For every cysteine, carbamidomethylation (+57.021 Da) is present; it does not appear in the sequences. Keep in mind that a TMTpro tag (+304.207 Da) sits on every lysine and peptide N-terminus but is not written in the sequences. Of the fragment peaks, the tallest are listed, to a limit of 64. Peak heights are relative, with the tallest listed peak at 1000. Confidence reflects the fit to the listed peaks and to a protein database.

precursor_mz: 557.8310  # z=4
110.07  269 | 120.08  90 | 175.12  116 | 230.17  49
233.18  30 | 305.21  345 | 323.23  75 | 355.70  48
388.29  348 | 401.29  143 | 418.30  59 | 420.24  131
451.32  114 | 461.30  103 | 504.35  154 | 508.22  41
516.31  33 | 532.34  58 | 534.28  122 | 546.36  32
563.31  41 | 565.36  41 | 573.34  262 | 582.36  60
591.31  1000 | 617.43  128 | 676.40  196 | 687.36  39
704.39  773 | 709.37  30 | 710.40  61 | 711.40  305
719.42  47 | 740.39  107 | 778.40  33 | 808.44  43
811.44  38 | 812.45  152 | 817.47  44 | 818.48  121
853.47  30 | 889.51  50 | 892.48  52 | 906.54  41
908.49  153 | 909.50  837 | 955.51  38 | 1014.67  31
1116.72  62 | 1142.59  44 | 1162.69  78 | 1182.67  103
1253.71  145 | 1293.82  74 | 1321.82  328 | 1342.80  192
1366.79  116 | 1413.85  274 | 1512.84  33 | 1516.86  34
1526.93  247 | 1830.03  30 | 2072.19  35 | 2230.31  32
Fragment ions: [(175.12, "y1"), (401.29, "y3"), (516.31, "y4"), (573.34, "y5"), (710.40, "y6"), (355.70, "y6++"), (811.44, "y7"), (908.49, "y8"), (420.24, "b1"), (534.28, "b2"), (591.31, "b3"), (704.39, "b4"), (817.47, "b5"), (687.36, "b4-NH3"), (563.31, "a3"), (676.40, "a4"), (508.22, "PTHGD internal"), (617.43, "LAK internal"), (110.07, "immonium H"), (305.21, "cleaved tag")]
Top candidate: DNGLLAKPTHGDIIR - 0.99
Mods: only the fixed ones; Elemental formula: C86[13C]14H168N24[15N]4O28; Precursor error: +0.7 ppm; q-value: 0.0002; Protein match: Ornithine aminotransferase, mitochondrial (Oat, P04182); Location: 399-413; Observed mass: 2227.295 Da; Order taken from the database: A6-K7

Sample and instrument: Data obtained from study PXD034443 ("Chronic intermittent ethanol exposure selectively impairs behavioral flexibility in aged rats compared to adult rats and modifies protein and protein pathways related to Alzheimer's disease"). Species sampled: Rattus norvegicus. Sample conditions: material: hippocampus; time: aged (70 weeks old at start); tmt mix: ethanol gavage and water gavage rats; fraction: 7. Peptides were produced with trypsin as the protease. The data come from Q Exactive HF.